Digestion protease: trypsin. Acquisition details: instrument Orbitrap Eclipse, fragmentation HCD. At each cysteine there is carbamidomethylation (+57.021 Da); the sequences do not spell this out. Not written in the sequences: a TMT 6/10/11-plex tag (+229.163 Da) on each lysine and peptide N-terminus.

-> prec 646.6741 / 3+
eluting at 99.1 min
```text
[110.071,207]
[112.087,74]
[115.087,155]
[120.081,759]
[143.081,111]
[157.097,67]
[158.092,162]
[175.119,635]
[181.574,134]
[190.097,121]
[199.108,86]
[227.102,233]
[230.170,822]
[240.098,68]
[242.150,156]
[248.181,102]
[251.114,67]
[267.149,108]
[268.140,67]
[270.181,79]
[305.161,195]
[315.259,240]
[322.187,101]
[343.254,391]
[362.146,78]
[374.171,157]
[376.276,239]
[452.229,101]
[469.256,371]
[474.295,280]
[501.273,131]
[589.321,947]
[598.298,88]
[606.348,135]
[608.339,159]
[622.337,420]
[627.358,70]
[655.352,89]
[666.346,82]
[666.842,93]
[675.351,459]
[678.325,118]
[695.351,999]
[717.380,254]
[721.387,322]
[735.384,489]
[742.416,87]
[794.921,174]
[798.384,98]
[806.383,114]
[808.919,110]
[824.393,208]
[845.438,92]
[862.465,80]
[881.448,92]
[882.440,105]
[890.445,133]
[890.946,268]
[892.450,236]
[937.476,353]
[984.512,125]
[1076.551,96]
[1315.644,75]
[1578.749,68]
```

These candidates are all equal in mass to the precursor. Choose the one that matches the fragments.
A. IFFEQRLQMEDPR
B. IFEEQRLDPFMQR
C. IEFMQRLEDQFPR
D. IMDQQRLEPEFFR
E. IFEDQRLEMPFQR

D, IMDQQRLEPEFFR. b and y ions with a match: 4 for A, 4 for B, 4 for C, 18 for D and 6 for E.

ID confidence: 0.99
Annotation:
- y1 +R, 175.119
- y2 +F, 322.187
- y3 +F, 469.256
- y4 +E, 598.298
- y5 +P, 695.351
- y6 +E, 824.393
- y7 +L, 937.476
- y10++ +QQR, 675.351
- y12++ +MD, 798.384
- b1 +I, 343.254
- b2 +M, 474.295
- b3 +D, 589.321
- b4 +Q, 717.380
- b5 +Q, 845.438
- b6++ +R, 501.273
- b8++ +LE, 622.337
- b10++ +PE, 735.384
- b11++ +F, 808.919
- y1-NH3, 158.092
- y2-NH3, 305.161
- y3-NH3, 452.229
- y5-NH3, 678.325
- y6-H2O, 806.383
- y8-NH3, 1076.551
- y10-H2O++, 666.346
- y10-NH3++, 666.842
- y12-NH3, 1578.749
- b6-NH3, 984.512
- a1, 315.259
- int(EP-CO), 199.108
- int(EP), 227.102
- int(PEF), 374.171
- immonium R-NH3, 112.087
- immonium F, 120.081
- tag ion, 230.170